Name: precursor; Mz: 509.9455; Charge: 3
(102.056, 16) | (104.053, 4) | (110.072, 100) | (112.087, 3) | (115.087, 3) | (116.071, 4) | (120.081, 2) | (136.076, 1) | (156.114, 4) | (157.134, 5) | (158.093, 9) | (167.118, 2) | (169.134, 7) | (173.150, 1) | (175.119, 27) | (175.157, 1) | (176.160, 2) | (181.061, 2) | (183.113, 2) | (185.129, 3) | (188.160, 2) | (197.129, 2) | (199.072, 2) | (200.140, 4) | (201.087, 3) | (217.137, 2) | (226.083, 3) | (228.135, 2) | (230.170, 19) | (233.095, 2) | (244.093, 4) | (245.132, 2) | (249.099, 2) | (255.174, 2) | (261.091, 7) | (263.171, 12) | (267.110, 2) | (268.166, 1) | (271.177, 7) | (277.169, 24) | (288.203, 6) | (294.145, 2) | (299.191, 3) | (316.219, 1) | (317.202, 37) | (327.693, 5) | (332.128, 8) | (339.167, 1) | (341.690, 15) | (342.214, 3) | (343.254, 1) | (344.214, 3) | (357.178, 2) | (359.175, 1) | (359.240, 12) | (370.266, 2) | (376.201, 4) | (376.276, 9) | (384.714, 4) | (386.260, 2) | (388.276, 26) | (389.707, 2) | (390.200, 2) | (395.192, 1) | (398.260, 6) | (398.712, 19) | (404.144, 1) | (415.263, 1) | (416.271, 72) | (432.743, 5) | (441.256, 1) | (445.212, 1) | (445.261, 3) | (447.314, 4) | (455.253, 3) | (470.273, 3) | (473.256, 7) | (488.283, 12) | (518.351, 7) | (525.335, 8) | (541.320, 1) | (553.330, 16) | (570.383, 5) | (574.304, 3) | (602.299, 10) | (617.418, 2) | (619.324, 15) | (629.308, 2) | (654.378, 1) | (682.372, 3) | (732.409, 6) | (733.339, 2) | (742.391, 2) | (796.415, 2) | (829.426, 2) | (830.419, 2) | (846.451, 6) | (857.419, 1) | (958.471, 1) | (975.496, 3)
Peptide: [TMT6plex]-SVHENLMEAIR (prob. 0.99)
Chemical formula: C62[13C]4H111N18[15N]O20S; Mass error: +4.5 ppm; Share of listed intensity explained: 80%; Protein match: Leiomodin-2 (Lmod2, Q3UHZ5); Protein positions: 523-533; Taxon: Mus musculus; Precursor neutral mass: 1526.815 Da
Fragment annotation: 102.06 immonium E; 104.05 immonium M; 110.07 immonium H; 112.09 immonium R-NH3; 157.13 int AI-CO; 158.09 y1-NH3; 175.12 y1; 185.13 int AI; 200.14 int NL-CO; 201.09 int EA; 217.14 int LM-CO; 226.08 int EN-H2O; 228.14 int NL; 230.17 cleaved tag; 233.10 int ME-CO; 244.09 int EN; 245.13 int LM; 249.10 int HE-H2O; 261.09 int ME; 267.11 int HE; 268.17 b3-H2O 2+; 271.18 y2-NH3; 277.17 b3 2+; 288.20 y2; 317.20 b1; 332.13 int MEA; 339.17 int ENL-H2O; 341.69 b4 2+; 342.21 y3-NH3; 357.18 int ENL; 359.18 int NLM; 359.24 y3; 388.28 a2; 389.71 b5-H2O 2+; 390.20 b5-NH3 2+; 398.26 b2-H2O; 398.71 b5 2+; 416.27 b2; 445.21 int LMEA; 455.25 b6 2+; 470.27 y4-H2O; 488.28 y4; 525.34 a3; 553.33 b3; 602.30 y5-NH3; 619.32 y5; 654.38 a4; 682.37 b4; 732.41 y6; 796.42 b5; 829.43 y7-NH3; 846.45 y7; 958.47 y8-NH3; 975.50 y8

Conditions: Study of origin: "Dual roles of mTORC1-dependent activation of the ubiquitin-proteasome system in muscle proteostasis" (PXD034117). The sample material stems from Mus musculus. For digestion, trypsin was used. Acquisition was done on Q Exactive HF.